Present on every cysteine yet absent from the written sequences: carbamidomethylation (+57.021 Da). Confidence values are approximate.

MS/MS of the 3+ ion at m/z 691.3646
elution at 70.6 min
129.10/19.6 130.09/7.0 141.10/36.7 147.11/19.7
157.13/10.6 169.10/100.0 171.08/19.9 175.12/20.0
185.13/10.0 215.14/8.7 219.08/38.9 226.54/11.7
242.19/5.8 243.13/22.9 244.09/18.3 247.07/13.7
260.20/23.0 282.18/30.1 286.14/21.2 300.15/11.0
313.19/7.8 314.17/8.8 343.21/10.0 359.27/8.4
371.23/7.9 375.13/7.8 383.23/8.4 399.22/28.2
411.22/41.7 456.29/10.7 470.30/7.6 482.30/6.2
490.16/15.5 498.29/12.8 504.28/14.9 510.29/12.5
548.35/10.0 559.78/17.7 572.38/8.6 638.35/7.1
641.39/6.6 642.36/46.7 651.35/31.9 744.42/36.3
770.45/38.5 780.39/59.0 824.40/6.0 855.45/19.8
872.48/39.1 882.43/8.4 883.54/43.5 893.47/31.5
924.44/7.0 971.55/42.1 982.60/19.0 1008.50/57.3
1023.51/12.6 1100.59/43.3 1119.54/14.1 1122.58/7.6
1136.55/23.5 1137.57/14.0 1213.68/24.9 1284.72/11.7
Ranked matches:
  IAQLWVEEFNKQNPDIK: 0.40
Marked peaks: 129.10: y1-H2O; 130.09: y1-NH3; 147.11: y1; 157.13: a2; 185.13: b2; 242.19: y2-H2O; 260.20: y2; 313.19: b3

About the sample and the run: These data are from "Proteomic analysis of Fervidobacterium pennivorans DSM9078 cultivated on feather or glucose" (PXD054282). organism=Fervidobacterium pennivorans DSM 9078. Sample conditions: strain: DSM 9078; genome: CP003260. Digestion protease: trypsin. Analysis was carried out on Orbitrap Exploris 480.